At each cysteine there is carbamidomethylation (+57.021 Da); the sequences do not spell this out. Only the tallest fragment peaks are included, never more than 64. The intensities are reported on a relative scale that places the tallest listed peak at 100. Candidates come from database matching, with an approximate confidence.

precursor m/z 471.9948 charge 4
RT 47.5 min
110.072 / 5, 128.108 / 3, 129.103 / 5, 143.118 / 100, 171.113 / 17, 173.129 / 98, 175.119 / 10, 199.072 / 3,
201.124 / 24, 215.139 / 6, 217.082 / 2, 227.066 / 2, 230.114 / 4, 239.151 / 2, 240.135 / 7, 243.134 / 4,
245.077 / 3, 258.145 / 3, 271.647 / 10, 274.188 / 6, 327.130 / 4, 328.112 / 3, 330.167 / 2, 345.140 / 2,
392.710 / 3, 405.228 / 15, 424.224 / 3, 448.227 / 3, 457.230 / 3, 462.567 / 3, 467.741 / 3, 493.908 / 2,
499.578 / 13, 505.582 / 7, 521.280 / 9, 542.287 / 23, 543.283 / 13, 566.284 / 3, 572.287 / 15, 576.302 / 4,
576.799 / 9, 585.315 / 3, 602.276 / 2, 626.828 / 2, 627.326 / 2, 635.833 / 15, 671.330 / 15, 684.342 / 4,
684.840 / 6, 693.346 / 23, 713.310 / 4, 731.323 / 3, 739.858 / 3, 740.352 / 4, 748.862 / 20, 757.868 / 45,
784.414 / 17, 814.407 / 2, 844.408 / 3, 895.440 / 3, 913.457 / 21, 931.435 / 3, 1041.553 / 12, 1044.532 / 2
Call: GISLEDTQKELEHMVR
Estimated probability: 99%
Modifications: none
Protein match: D-aminoacyl-tRNA deacylase 1 (DTD1, Q8TEA8)
Position in protein: 32-47
Organism: Homo sapiens
Neutral mass: 1883.950 Da
Ion assignments:
175.119,y1
274.188,y2
405.228,y3
542.287,y4
271.647,y4(2+)
671.330,y5
784.414,y6
392.710,y6(2+)
913.457,y7
457.230,y7(2+)
1041.553,y8
521.280,y8(2+)
635.833,y10(2+)
424.224,y10(3+)
693.346,y11(2+)
462.567,y11(3+)
757.868,y12(2+)
505.582,y12(3+)
814.407,y13(2+)
572.287,y14(3+)
171.113,b2
258.145,b3
844.408,b8
895.440,y7-18
448.227,y7-18(2+)
576.302,y9-18(2+)
576.799,y9-17(2+)
626.828,y10-18(2+)
684.342,y11-18(2+)
748.862,y12-18(2+)
240.135,b3-18
143.118,a2
467.741,prec-17(4+)
173.129,int(IS-28)
199.072,int(DT-18)
201.124,int(IS)
215.139,int(LE-28)
217.082,int(DT)
227.066,int(ED-18)
230.114,int(TQ)
243.134,int(LE)
245.077,int(ED)
327.130,int(DTQ-18)
330.167,int(SLE)
345.140,int(DTQ)
110.072,Imm-H
627.326,y10-18(2+)+i
684.840,y11-18(2+)+i

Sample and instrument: This sample is of Homo sapiens origin. MS2 fragmentation method: HCD.